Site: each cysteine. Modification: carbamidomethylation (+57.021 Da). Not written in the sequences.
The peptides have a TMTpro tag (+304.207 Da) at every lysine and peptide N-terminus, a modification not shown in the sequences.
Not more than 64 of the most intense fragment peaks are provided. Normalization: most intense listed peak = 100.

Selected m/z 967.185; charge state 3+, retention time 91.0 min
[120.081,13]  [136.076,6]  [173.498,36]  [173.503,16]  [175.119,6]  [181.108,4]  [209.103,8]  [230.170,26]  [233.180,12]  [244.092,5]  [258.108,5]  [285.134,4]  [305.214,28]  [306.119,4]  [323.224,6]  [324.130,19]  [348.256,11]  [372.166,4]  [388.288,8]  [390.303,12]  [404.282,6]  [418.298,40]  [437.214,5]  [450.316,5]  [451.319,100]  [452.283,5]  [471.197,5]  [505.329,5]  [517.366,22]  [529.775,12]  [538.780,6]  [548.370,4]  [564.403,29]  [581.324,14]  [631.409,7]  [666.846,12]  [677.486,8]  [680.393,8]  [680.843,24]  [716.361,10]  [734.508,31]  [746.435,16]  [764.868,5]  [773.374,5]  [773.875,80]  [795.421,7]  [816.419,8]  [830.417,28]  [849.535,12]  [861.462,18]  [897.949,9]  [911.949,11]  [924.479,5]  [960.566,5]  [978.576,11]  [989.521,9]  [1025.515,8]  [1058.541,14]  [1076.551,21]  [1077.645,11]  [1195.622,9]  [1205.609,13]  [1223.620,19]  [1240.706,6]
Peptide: IVNDDQSFHADLYVEDGLIK
Probability correct: 99%
Theoretical neutral mass: 2898.5260 Da; Share of listed intensity explained: 73%; Protein: Dihydropyrimidinase-related protein 4 (Dpysl4, Q62951); Position in protein: 16-35; Taxon: Rattus norvegicus; Precursor neutral mass: 2898.533 Da
Labelled peaks: 451.319 y1, 773.875 b11++, 418.298 b1, 734.508 y4, 564.403 y2, 305.214 tag ion, 830.417 b12++, 680.843 b9++, 517.366 b2, 1076.551 b7, 324.130 int. HAD, 1223.620 b8, 861.462 b5, 746.435 b4, 1058.541 b7-H2O, 1205.609 b8-H2O, 120.081 imm. F, 390.303 a1, 849.535 y5, 911.949 b13++, 978.576 y6, 1077.645 y7, 716.361 b10++, 989.521 b6, 1195.622 a8, 209.103 int. HA, 677.486 y3, 631.409 b3, 1240.706 y8, 136.076 imm. Y, 764.868 b11-H2O++, 960.566 y6-H2O, 471.197 int. FHAD, 244.092 int. DQ, 437.214 int. HADL, 181.108 int. HA-CO, 285.134 int. FH, 372.166 int. SFH

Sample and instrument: This sample is of Rattus norvegicus origin. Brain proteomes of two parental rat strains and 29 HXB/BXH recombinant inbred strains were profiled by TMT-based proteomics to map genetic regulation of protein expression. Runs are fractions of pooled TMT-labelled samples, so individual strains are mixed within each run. Conditions of this sample: material: whole brain. Protein digestion was performed with trypsin. Mass spectrometer Orbitrap Fusion, fragmentation HCD.